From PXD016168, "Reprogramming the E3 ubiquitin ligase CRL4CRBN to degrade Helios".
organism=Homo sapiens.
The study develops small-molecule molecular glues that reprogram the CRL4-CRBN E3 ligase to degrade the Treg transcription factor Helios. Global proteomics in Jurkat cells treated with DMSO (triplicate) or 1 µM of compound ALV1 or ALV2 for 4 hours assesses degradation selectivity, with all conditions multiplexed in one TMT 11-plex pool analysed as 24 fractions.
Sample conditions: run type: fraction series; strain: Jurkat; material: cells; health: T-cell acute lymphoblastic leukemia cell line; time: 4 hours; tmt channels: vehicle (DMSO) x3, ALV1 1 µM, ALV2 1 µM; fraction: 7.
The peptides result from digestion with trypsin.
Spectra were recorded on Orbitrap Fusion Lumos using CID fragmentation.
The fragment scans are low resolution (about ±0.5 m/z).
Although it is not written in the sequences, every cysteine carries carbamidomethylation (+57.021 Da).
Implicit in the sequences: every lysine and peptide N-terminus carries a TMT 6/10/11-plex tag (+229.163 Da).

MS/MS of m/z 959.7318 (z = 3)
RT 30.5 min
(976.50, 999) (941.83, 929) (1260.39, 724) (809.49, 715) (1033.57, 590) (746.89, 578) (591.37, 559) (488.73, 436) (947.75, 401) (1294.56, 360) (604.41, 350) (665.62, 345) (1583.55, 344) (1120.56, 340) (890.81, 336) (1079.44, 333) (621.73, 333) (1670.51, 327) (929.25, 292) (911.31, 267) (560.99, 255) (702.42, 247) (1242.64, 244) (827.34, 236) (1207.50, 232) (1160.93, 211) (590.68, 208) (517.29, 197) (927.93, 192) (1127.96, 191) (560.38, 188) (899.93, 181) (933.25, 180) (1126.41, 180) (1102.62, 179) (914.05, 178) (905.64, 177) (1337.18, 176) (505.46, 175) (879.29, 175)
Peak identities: [(591.37, "y(3) +SQK"), (976.50, "y(6) +PCQ"), (488.73, "y(6)^2+"), (1033.57, "y(7) +G"), (517.29, "y(7)^2+"), (1120.56, "y(8) +S"), (560.99, "y(8)^2+"), (1207.50, "y(9) +S"), (604.41, "y(9)^2+"), (1294.56, "y(10) +S"), (809.49, "y(12)^2+ +CY"), (890.81, "y(13)^2+ +Y"), (1260.39, "b(8)"), (1583.55, "b(10) +CY"), (1670.51, "b(11) +S"), (702.42, "y(4)-17"), (1102.62, "y(8)-18"), (914.05, "b(13)-18^2+"), (1242.64, "b(19)-18^2+"), (879.29, "b(12)^2+ or y(5)"), (1079.44, "b(7)-18 or b(16)^2+")]
Suggested sequence: CCENCGSYCYSSSGPCQSQK
Estimated confidence: 90%
Molecular formula: C108[13C]8H179N31[15N]2O42S5; Theoretical neutral mass: 2876.1698 Da; Mass error: +1.3 ppm; Cleavages seen: 8 of 19; From protein: Zinc finger MYM-type protein 6 (ZMYM6, O95789); Location: 234-253; Organism: Homo sapiens; Neutral mass: 2876.174 Da; Termini: one end was not made by the enzyme; Order not fixed by the main ion series: C1-S7, C9-Y10, P15-Q17, S18-K20